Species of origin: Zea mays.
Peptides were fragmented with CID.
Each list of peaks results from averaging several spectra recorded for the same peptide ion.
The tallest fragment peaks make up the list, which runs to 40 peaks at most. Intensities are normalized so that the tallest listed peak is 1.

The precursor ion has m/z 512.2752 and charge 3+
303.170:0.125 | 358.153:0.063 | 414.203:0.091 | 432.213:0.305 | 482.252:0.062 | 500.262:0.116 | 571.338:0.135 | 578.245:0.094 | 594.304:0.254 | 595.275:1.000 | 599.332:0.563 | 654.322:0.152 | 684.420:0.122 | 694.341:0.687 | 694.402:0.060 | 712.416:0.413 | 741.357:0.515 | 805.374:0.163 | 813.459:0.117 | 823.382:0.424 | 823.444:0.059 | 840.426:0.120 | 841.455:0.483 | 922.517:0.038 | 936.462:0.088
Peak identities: 303.170 y2, 358.153 int. EEV, 414.203 y3-H2O, 432.213 y3, 482.252 b4-H2O, 500.262 b4, 571.338 a5, 578.245 y4-NH3, 595.275 y4, 599.332 b5, 684.420 a6, 694.341 y5, 694.402 b6-H2O, 712.416 b6, 805.374 y6-H2O, 813.459 a7, 823.382 y6, 823.444 b7-H2O, 841.455 b7, 922.517 b8-H2O, 936.462 y7
Proposed peptide: KLEEVLEVYEQR
ID confidence: 99%
Monoisotopic mass: 1533.8039 Da
Matched intensity: 83%
Order taken from the database: K1-E4, Q11-R12